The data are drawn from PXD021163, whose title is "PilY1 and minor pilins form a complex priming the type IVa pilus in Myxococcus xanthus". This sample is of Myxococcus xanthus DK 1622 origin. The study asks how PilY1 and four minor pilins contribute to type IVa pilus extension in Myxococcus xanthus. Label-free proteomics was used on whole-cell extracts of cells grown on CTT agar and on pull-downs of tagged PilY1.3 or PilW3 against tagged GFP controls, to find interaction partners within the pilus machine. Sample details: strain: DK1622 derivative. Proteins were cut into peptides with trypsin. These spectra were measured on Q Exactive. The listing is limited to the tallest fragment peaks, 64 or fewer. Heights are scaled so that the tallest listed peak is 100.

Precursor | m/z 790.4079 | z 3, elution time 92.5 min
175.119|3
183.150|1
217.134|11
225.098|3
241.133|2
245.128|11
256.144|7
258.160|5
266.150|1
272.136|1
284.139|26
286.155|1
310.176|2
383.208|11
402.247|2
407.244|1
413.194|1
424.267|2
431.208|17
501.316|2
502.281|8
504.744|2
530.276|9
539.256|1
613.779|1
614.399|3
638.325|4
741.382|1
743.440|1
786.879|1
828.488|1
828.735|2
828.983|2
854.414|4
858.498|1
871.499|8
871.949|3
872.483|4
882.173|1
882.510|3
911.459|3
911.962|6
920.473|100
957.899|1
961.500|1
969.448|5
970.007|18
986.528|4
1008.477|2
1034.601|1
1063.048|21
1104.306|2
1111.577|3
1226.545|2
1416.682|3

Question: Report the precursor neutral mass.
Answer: (m/z − 1.00728) × 3 = 2368.202 Da.

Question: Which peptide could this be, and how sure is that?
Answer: FPWVPGIRPMSDDGAELVLNR
How sure: near certain, 99%
Other possibilities: none in contention

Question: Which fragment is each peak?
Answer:
175.119	y1
217.134	a2
245.128	b2
256.144	int PW-28
258.160	int WV-28
272.136	y2-17
284.139	int PW
286.155	int WV
383.208	int PWV
402.247	y3
413.194	b3-18
424.267	int PGIR
431.208	b3
501.316	y4
502.281	a4
530.276	b4
614.399	y5
741.382	y20(3+)
743.440	y6
871.499	y8
871.949	y16(2+)
911.962	y17-17(2+)
920.473	y17(2+)
961.500	y18-17(2+)
970.007	y18(2+)
986.528	y9
1063.048	y19(2+)
1111.577	y20(2+)
1416.682	y13